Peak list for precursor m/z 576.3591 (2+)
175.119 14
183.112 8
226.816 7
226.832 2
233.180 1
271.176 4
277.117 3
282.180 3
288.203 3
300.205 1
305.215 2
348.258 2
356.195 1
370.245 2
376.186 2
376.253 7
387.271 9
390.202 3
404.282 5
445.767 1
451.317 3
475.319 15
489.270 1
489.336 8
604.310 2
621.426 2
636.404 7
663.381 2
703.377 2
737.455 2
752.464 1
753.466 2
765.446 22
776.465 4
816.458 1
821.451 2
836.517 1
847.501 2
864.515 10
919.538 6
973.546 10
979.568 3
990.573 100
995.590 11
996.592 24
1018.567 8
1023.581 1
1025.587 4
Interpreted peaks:
m/z 175.119: y1 +R
m/z 288.203: y2 +I
m/z 387.271: y3 +V
m/z 663.381: y5 +FE
m/z 776.465: y6 +I
m/z 376.253: b1 +(+304.21)-A
m/z 489.336: b2 +I
m/z 636.404: b3 +F
m/z 765.446: b4 +E
m/z 864.515: b5 +V
m/z 271.176: y2-NH3
m/z 370.245: y3-NH3
m/z 348.258: a1
m/z 737.455: a4
m/z 836.517: a5
m/z 376.186: int. FEV
m/z 390.202: int. IFE
m/z 489.270: int. IFEV
m/z 305.215: cleaved tag
Call: (+304.21)-AIFEVIR
ID confidence: 0.99
Mods: a TMTpro tag on the N-terminus
Calculated mass: 1150.7035 Da
Matched intensity: 31%
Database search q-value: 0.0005
Protein: DUF3011 domain-containing protein (Bd0774, Q6MPS0)
Protein positions: 142-148
Observed mass: 1150.704 Da
Residues the ladder does not order: none

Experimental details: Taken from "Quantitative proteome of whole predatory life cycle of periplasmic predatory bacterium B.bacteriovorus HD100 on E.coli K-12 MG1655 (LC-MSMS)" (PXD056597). The sample analysed here came from Bdellovibrio bacteriovorus HD100. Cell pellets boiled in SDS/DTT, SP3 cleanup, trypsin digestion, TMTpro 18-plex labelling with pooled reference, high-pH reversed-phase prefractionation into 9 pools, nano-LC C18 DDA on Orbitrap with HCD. Recorded for this sample: strain: HD100 and K-12 MG1655; material: cell pellet; genotype: wild type; medium: Ca/HEPES buffer. The protein sample was treated with trypsin for digestion. Tandem mass spectra were obtained on Orbitrap Fusion Lumos.